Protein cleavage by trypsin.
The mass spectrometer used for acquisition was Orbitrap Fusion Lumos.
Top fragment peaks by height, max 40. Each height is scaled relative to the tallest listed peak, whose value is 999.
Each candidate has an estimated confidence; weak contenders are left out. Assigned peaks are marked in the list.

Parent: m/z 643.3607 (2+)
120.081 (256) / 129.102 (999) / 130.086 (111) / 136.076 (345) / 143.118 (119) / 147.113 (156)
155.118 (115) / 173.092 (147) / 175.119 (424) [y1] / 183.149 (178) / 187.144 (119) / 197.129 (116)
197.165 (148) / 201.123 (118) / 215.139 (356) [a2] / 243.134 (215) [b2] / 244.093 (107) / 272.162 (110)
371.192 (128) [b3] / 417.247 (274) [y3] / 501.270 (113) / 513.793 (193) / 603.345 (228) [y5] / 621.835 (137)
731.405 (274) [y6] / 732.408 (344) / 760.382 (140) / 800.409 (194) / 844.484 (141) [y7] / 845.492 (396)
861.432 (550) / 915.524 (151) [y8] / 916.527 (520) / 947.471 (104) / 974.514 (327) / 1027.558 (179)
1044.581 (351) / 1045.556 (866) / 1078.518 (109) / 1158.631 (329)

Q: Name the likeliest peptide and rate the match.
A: LEQALQSVLER, probability 99%

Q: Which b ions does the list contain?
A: b2 and b3.

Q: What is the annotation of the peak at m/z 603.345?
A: The peak at m/z 603.345 is the ion y5, which here means the last 5 residues (SVLER), charge 1+.

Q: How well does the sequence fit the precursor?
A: The m/z should be 643.3592 in theory, so the error is +2.4 ppm.